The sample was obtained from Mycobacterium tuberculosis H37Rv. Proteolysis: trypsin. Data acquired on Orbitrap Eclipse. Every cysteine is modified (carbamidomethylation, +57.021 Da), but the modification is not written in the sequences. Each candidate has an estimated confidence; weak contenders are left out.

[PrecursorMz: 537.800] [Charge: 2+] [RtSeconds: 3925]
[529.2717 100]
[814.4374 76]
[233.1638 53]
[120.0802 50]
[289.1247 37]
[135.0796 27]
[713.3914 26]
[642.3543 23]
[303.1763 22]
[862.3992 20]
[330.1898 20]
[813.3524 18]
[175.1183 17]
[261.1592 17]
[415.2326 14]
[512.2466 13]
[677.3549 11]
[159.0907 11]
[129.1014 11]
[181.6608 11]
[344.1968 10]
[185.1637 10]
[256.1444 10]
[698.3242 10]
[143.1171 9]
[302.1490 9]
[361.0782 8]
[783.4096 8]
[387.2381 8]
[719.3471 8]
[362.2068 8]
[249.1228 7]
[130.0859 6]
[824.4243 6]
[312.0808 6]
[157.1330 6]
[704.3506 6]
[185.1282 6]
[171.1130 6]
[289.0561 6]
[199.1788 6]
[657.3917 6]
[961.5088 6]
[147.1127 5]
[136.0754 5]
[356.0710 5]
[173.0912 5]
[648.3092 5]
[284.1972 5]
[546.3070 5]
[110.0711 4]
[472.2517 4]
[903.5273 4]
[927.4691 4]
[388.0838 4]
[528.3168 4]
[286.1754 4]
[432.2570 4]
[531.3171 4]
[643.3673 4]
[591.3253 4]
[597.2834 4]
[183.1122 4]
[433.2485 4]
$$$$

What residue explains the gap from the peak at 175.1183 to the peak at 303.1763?
The gap equals 128.0580 and corresponds to glutamine (Q), which has a residue mass of 128.0586.

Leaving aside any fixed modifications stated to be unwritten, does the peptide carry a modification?
The answer is no.

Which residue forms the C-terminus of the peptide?
It is arginine (R).

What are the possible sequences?
LFTAIPEQR
Chance of being right: 0.99

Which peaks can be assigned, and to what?
y1 175.1183; y2 303.1763; y4 529.2717; y5 642.3543; y6 713.3914; y7 814.4374; y8 961.5088; b2 261.1592; b3 362.2068; y4-NH3 512.2466; y8-H2O++ 472.2517; b3-H2O 344.1968; b4-H2O 415.2326; b5-H2O 528.3168; a2 233.1638; internal AI-CO 157.1330; internal TA 173.0912; internal AI 185.1282; internal FT 249.1228; internal TAI 286.1754; imm F 120.0802

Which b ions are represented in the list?
b2 and b3.